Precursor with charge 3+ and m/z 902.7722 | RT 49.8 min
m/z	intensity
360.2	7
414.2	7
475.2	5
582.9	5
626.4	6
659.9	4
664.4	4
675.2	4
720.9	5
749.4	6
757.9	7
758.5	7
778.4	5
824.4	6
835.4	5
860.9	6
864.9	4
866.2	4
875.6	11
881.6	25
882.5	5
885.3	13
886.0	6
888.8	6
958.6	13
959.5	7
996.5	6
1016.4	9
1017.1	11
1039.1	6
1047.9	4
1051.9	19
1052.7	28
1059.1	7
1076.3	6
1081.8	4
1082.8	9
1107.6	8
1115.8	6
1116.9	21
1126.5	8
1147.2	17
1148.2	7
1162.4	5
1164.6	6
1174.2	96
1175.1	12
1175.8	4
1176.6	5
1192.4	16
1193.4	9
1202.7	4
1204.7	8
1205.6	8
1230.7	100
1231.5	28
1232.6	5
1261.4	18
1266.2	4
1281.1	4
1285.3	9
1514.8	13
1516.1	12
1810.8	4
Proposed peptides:
* M[+15.9949]VIDEADM[+15.9949]TLDLGFLHDVDQIAGR - firm
Backbone bonds with an ion: 11 of 23
Protein match: DEAD-box ATP-dependent RNA helicase CshB (cshB, A0A2T5ILC8)
Observed mass: 2705.295 Da
Order taken from the database: M1-V2, D7-M8, T9-L10, G13-D17, V18-I21, A22-R24
Peak labels: 360.2 (b3); 475.2 (b4); 664.4 (y12++); 675.2 (b6); 720.9 (y13++); 758.5 (y7); 778.4 (y14++); 885.3 (y16++); 1016.4 (y18++); 1051.9 (y19++); 1107.6 (y20-H2O++); 1116.9 (y20++); 1174.2 (y21++); 1202.7 (b21++); 1230.7 (y22++)

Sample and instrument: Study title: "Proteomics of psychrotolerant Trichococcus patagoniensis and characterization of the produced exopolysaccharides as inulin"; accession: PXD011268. The sample was prepared from Trichococcus patagoniensis. Conditions of this sample: strain: DSM 18806T; material: cells; treatment: growth at 0 °C; extract: French press lysate, in-gel tryptic digest; fraction: gel slice c. The peptides come from proteins digested with trypsin. Spectra were recorded on LTQ Orbitrap using CID fragmentation. The fragment scans are low resolution (about ±0.5 m/z).